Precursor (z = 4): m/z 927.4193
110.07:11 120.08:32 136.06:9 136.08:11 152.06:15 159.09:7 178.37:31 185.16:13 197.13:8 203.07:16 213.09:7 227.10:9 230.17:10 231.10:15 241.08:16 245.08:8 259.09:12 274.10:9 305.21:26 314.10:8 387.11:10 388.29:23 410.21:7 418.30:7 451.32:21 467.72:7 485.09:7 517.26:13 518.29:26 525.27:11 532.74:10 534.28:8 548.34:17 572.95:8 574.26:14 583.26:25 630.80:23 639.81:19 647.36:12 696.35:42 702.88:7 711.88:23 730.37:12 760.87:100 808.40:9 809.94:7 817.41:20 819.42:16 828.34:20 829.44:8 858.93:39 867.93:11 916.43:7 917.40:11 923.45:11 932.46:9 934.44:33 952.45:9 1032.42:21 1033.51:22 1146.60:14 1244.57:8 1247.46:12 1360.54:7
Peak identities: 828.34 b5, 532.74 b7²⁺, 583.26 b8²⁺, 639.81 b9²⁺, 696.35 b10²⁺, 760.87 b11²⁺, 817.41 b12²⁺, 867.93 b13²⁺, 932.46 b14²⁺, 203.07 y2-H3PO4, 485.09 y4-H3PO4, 917.40 y5-H3PO4, 1032.42 y6-H3PO4, 1244.57 y8-H3PO4, 518.29 b3-H3PO4, 730.37 b5-H3PO4, 829.44 b6-H3PO4, 534.28 b8-H3PO4²⁺, 574.26 b8-H2O²⁺, 630.80 b9-H2O²⁺, 647.36 b10-H3PO4²⁺, 711.88 b11-H3PO4²⁺, 808.40 b12-H2O²⁺, 858.93 b13-H2O²⁺, 923.45 b14-H2O²⁺, 213.09 int PD, 231.10 int TE, 241.08 int EE-H2O, 259.09 int EE, 274.10 int SDA, 548.34 int DK[+304.2071], 110.07 imm(H), 305.21 intact tag
ID: [+304.2071]-GSS[+79.9663]PDVHTLLEITEESDAVLVDK[+304.2071]S[+79.9663]DS[+79.9663]D
Probability: 85%
Alternative assignments: [+304.2071]-GS[+79.9663]SPDVHTLLEITEESDAVLVDK[+304.2071]S[+79.9663]DS[+79.9663]D, probability 10%
Too few site-determining ions to place the modification firmly.
Elemental formula: C135[13C]14H245N32[15N]4O66P3; Monoisotopic mass: 3705.6486 Da; Cleavages seen: 9 of 26; Source protein: Caveolae-associated protein 1 (Cavin1, O54724); Taxon: Mus musculus; Stretches of unproven order: G1-D5, V6-H7, E15-D27

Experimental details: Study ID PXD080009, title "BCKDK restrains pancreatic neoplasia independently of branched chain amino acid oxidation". The sample originates from Mus musculus. Pancreas ground under liquid nitrogen, lysed with SDC, S-trap tryptic digestion, TMTpro 16-plex labelling, Fe-NTA phosphopeptide enrichment, nanoLC Orbitrap Fusion Lumos with FAIMS, DDA hrMS2. Sample details: material: pancreas tissue; extract: phosphopeptide enrichment (Fe-NTA). Protease for the digest: trypsin. Mass spectrometer Orbitrap Fusion Lumos, fragmentation HCD.